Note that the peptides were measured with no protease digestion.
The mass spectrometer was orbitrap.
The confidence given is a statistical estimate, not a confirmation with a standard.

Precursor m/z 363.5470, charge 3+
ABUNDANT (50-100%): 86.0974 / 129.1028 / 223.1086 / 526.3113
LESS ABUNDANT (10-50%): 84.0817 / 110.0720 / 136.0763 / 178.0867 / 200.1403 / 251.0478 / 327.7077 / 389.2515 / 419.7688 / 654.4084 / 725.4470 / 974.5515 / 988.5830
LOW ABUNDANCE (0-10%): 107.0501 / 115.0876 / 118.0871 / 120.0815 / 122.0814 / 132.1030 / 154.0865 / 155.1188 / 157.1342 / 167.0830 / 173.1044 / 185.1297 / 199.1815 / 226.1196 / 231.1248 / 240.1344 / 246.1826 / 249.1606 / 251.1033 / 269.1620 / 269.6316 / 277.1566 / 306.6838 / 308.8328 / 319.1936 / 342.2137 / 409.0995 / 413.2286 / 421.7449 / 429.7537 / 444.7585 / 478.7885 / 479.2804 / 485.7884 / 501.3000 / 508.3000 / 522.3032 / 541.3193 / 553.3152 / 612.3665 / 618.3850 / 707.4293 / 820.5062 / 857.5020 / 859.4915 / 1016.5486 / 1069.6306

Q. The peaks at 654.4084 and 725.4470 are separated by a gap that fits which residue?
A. Observed difference: 71.0386. Matching residue: alanine (A). Residue mass: 71.0371.

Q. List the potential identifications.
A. SYLAKHTRI
Confidence: 0.99

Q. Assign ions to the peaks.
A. 84.08 -> K-NH3 immonium | 86.10 -> L/I immonium | 110.07 -> H immonium | 132.10 -> y1 | 136.08 -> Y immonium | 157.13 -> int LA-CO | 185.13 -> int LA | 200.14 -> int AK | 223.11 -> a2 | 249.16 -> int YL-CO | 251.10 -> b2 | 277.16 -> int YL | 319.19 -> y5-NH3++ | 327.71 -> y5++ | 389.25 -> y3 | 419.77 -> y7++ | 501.30 -> y8++ | 508.30 -> y4-H2O | 526.31 -> y4 | 654.41 -> y5 | 707.43 -> y6-H2O | 725.45 -> y6

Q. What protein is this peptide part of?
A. Zinc finger protein 600 (ZNF600, Q6ZNG1), residues 483 to 491; number of other genes with the same peptide: 1.

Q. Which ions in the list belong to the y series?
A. y1, y3, y4, y5, y6, y7 and y8.

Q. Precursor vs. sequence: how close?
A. Computed m/z 363.5452, giving +4.9 ppm error.